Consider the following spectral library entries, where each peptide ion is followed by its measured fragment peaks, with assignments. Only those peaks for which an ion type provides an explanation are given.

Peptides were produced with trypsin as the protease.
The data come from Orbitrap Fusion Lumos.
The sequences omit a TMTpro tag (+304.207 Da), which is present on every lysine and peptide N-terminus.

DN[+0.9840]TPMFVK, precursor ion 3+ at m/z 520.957
<pre>
120.080 [45%] <imm. F>
201.105 [5%] <internal PM-CO>
229.100 [5%] <internal PM>
305.213 [6%] <whole tag>
420.240 [10%] <b1>
451.319 [100%] <y1>
535.267 [39%] <b2>
550.387 [48%] <y2>
608.320 [7%] <a3>
618.304 [37%] <b3-H2O>
636.315 [97%] <b3>
697.455 [24%] <y3>
715.357 [4%] <b4-H2O>
733.367 [5%] <b4>
828.494 [5%] <y4>
836.412 [15%] <a5>
864.407 [44%] <b5>
983.483 [4%] <a6>
1011.478 [4%] <b6>
</pre>
Estimated confidence: 0.99

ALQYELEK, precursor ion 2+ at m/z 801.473
<pre>
305.214 [36%] <whole tag>
348.256 [25%] <a1>
376.250 [100%] <b1>
451.319 [88%] <y1>
461.341 [13%] <a2>
489.335 [92%] <b2>
580.362 [60%] <y2>
589.397 [15%] <a3>
617.393 [90%] <b3>
693.446 [67%] <y3>
752.463 [10%] <a4>
780.455 [36%] <b4>
822.489 [41%] <y4>
909.499 [83%] <b5>
985.552 [66%] <y5>
1022.583 [38%] <b6>
1113.610 [28%] <y6>
1151.627 [50%] <b7>
1226.689 [29%] <y7>
</pre>
Estimated confidence: 0.99

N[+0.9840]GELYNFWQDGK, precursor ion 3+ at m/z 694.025
<pre>
120.080 [33%] <imm. F>
136.075 [38%] <imm. Y>
159.091 [52%] <imm. W>
278.112 [13%] <internal YN>
305.214 [16%] <whole tag>
367.210 [13%] <y4-H2O++>
420.241 [43%] <b1>
451.318 [73%] <y1>
508.340 [67%] <y2>
606.303 [54%] <b3>
623.367 [73%] <y3>
691.390 [11%] <a4>
719.388 [100%] <b4>
733.416 [9%] <y4-H2O>
734.399 [35%] <y4-NH3>
751.426 [42%] <y4>
854.453 [10%] <a5>
882.449 [42%] <b5>
937.501 [14%] <y5>
968.496 [9%] <a6>
996.492 [64%] <b6>
1115.569 [9%] <a7>
1143.560 [26%] <b7>
</pre>
Estimated confidence: 0.99

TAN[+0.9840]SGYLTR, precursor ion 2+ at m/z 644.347
<pre>
259.140 [5%] <y2-NH3>
276.166 [3%] <y2>
308.125 [4%] <internal SGY>
372.221 [3%] <y3-NH3>
406.261 [4%] <b1>
477.298 [4%] <b2>
592.325 [20%] <b3>
609.330 [3%] <y5>
635.335 [3%] <p-H2O++>
678.347 [2%] <y6-H2O>
679.343 [3%] <y6-NH3>
696.366 [100%] <y6>
736.381 [13%] <b5>
793.382 [4%] <y7-H2O>
811.391 [13%] <y7>
871.443 [3%] <a6>
882.424 [6%] <y8>
899.445 [13%] <b6>
1012.517 [5%] <b7>
</pre>
Estimated confidence: 0.99

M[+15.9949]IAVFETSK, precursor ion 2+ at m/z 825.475
<pre>
305.214 [5%] <whole tag>
451.321 [10%] <y1>
452.250 [10%] <b1>
501.335 [8%] <b2-CH4SO>
537.339 [3%] <a2>
538.351 [10%] <y2>
565.333 [5%] <b2>
572.373 [13%] <b3-CH4SO>
636.370 [10%] <b3>
639.400 [14%] <y3>
671.441 [17%] <b4-CH4SO>
735.438 [10%] <b4>
768.442 [9%] <y4>
793.475 [100%] <p-CH4SO++>
818.512 [6%] <b5-CH4SO>
882.508 [4%] <b5>
915.510 [23%] <y5>
947.553 [10%] <b6-CH4SO>
1011.551 [4%] <b6>
1014.576 [11%] <y6>
1048.600 [4%] <b7-CH4SO>
1085.615 [10%] <y7>
1198.696 [7%] <y8>
</pre>
Estimated confidence: 0.99

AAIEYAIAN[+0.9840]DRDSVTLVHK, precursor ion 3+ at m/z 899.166
<pre>
305.213 [10%] <whole tag>
376.250 [12%] <b1>
447.287 [15%] <b2>
451.319 [34%] <y1>
560.370 [18%] <b3>
588.377 [24%] <y2>
679.906 [19%] <y9++>
687.440 [10%] <y3>
689.413 [23%] <b4>
737.419 [100%] <y10++>
794.933 [15%] <y11++>
804.913 [9%] <b12++>
852.473 [9%] <b5>
893.164 [13%] <p-H2O+++>
923.514 [12%] <b6>
1005.023 [13%] <b16++>
1036.597 [16%] <b7>
1054.561 [10%] <b17++>
1068.568 [10%] <y16++>
1107.628 [12%] <b8>
1123.082 [21%] <b18++>
1222.662 [32%] <b9>
1473.834 [8%] <y10>
</pre>
Estimated confidence: 0.99